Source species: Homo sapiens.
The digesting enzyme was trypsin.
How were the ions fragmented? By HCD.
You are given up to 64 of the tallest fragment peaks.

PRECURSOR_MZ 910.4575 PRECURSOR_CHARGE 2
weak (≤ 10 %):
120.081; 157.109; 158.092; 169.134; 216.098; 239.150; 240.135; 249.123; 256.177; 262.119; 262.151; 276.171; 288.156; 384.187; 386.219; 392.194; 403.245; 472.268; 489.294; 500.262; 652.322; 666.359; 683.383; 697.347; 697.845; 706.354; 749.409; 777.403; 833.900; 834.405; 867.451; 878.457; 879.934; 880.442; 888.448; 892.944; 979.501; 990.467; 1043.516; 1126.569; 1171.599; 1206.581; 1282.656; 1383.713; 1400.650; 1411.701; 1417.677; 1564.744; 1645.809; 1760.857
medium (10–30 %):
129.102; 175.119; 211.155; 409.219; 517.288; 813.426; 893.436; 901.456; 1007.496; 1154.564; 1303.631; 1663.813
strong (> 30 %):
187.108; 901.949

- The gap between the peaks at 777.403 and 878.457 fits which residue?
  The gap is 101.054, which matches threonine (T), residue mass 101.048.

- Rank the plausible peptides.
  RVFNPYTEFKEFSR
How sure: firm, 99%
Close rivals: none close

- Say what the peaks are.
  901.949 is p-NH3^2, 175.119 is y1, 409.219 is y3, 1303.631 is y10, 901.456 is p-H2O^2, 1007.496 is b8, 517.288 is b4, 1663.813 is y13, 813.426 is y6, 1154.564 is b9, 120.081 is imm. F, 1411.701 is b11, 500.262 is b4-NH3, 1564.744 is y12, 1043.516 is y8, 706.354 is b11^2, 157.109 is y1-H2O, 1417.677 is y11, 239.150 is b2-NH3, 1282.656 is b10, 777.403 is b6, 979.501 is a8, 1645.809 is b13, 262.151 is y2, 990.467 is b8-NH3, 1383.713 is a11, 403.245 is b3, 1126.569 is a9, 697.845 is b11-NH3^2, 652.322 is y10^2, 276.171 is int. FK, 392.194 is y3-NH3, 749.409 is a6, 386.219 is b3-NH3, 489.294 is a4, 697.347 is b11-H2O^2, 1206.581 is y9, 1400.650 is y11-NH3, 666.359 is y5, 262.119 is int. FN, 878.457 is b7, 256.177 is b2, 158.092 is y1-NH3

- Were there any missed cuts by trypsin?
  Missed after R1 and K10; count 2.

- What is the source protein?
  EF-hand domain-containing protein D2 (EFHD2, Q96C19), residues 78 to 91.

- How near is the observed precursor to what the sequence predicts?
  The calculated value is m/z 910.4599, and the resulting error is -2.7 ppm.

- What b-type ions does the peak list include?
  b2, b3, b4, b6, b7, b8, b9, b10, b11 and b13.